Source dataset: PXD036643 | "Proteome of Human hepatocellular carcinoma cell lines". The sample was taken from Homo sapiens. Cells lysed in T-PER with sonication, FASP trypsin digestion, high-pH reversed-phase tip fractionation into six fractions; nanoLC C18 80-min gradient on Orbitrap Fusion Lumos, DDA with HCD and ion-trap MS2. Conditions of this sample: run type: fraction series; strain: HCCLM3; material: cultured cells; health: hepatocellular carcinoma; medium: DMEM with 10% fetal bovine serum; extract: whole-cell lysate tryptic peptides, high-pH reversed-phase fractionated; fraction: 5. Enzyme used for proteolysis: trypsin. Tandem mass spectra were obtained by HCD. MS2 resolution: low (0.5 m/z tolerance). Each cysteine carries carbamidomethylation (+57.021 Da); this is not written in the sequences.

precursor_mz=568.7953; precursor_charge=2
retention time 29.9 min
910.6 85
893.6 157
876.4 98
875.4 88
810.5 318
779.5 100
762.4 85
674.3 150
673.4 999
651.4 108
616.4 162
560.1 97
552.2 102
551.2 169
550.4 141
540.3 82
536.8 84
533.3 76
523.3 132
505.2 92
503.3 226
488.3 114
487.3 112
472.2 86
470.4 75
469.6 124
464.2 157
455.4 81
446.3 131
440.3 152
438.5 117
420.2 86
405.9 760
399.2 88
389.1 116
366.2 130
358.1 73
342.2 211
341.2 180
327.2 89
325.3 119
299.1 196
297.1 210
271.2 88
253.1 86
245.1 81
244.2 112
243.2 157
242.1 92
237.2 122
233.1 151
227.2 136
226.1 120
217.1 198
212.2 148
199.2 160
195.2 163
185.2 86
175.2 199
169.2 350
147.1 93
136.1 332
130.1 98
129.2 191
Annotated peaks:
| m/z | ion |
|---|---|
| 175.2 | y1 |
| 271.2 | y2-17 |
| 299.1 | a2 |
| 327.2 | b2 |
| 341.2 | y3-18 |
| 405.9 | y8(2+) |
| 446.3 | b3-18 |
| 464.2 | b3 |
| 487.3 | y9(2+) |
| 503.3 | y5 |
| 560.1 | prec-18(2+) |
| 616.4 | y6 |
| 673.4 | y7 |
| 674.3 | y7 13C |
| 810.5 | y8 |
Peptide call: YYHGISGALR
Confidence in the match: confident, 99%
Formula: C52H77N15O14; Precursor mass error: -1.2 ppm; Explained intensity: 38%; Cleavages seen: 6 of 9; Organism: Homo sapiens; Measured neutral mass: 1135.576 Da; Order not shown by the fragments: S6-L9